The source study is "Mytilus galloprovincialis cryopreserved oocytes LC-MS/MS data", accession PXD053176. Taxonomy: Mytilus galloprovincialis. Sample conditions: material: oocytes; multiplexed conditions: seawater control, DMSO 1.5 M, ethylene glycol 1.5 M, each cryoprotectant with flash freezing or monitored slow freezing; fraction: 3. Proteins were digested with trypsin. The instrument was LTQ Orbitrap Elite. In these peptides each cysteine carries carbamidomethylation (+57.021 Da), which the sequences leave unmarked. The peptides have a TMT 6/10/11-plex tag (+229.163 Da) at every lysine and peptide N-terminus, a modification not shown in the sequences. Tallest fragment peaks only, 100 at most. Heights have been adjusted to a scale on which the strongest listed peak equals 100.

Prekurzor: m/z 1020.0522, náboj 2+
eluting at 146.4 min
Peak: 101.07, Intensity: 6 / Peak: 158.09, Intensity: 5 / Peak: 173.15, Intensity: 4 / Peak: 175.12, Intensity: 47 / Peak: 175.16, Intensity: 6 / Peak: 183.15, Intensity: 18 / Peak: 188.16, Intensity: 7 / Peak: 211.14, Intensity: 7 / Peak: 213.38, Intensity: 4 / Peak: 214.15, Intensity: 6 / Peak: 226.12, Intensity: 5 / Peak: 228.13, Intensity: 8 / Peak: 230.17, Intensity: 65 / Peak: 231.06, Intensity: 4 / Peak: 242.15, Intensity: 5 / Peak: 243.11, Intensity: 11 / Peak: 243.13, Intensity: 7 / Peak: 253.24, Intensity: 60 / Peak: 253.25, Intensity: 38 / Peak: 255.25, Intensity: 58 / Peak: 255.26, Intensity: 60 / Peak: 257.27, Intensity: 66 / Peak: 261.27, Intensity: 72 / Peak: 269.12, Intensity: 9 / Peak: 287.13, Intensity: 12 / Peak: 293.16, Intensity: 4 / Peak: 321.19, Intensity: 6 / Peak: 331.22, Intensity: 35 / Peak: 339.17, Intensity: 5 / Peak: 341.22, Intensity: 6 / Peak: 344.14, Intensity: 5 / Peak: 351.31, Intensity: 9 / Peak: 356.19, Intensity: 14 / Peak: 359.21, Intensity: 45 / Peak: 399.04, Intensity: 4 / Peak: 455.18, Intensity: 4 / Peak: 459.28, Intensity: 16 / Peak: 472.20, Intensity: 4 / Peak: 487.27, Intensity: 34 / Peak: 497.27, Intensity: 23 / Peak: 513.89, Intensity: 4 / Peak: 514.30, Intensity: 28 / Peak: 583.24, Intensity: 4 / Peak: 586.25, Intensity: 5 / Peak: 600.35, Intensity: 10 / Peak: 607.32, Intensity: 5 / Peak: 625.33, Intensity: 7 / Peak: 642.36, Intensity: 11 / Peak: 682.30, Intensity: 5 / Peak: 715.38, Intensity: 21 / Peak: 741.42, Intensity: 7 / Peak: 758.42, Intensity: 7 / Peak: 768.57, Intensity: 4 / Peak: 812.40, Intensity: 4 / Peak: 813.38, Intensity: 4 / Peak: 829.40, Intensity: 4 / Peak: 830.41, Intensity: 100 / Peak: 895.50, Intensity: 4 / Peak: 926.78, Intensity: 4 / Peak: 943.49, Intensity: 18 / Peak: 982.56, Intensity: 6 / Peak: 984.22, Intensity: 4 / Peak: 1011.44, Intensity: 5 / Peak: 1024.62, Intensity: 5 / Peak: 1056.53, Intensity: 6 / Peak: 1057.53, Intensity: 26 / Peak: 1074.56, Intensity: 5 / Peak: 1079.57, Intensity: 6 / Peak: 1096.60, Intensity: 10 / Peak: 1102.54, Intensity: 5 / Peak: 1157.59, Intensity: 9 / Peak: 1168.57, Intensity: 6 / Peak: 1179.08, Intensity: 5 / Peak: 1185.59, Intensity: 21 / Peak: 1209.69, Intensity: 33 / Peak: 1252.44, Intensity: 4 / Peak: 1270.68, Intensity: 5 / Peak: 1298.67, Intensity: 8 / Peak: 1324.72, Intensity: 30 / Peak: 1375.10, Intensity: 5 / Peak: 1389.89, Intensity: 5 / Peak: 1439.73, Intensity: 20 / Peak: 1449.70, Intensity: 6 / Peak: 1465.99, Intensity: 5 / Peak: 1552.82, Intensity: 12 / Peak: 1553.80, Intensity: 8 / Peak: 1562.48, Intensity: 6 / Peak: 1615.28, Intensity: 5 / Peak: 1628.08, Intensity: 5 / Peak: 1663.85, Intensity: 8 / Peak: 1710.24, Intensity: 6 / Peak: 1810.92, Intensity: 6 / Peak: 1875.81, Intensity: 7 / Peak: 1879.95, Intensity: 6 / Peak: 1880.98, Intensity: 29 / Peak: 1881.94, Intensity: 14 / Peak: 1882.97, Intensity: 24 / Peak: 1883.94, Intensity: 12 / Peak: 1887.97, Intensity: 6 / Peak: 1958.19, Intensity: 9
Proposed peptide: EQLDDINQLVQPIER
Conf.: 99%
PTMs: only the fixed ones
Calculated mass: 2038.0898 Da
Precursor error: +0.0 ppm
Explained intensity: 52%
Bonds covered: 12 of 14
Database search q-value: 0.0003
Protein match: Acyl-CoA dehydrogenase family member 9 (MGAL_10B005387, A0A8B6GUY1)
Protein's organism: Mytilus galloprovincialis
Order not shown by the fragments: P12-E14
Peak labels:
175.12: y1
514.30: y4
642.36: y5
741.42: y6
982.56: y8
1096.60: y9
1209.69: y10
1324.72: y11
1552.82: y13
359.21: b1
487.27: b2
600.35: b3
715.38: b4
830.41: b5
943.49: b6
1057.53: b7
1185.59: b8
1298.67: b9
158.09: y1-NH3
287.13: y2-NH3
497.27: y4-NH3
625.33: y5-NH3
1663.85: y14-NH3
812.40: b5-H2O
813.38: b5-NH3
1168.57: b8-NH3
331.22: a1
459.28: a2
1270.68: a9
183.15: internal PI-CO
211.14: internal PI
214.15: internal QL-CO
226.12: internal QP
228.13: internal IN
231.06: internal DD
242.15: internal QL
243.11: internal NQ
243.13: internal IE
341.22: internal QLV
344.14: internal LDD
356.19: internal INQ
472.20: internal QLDD
101.07: Imm-Q
230.17: tag ion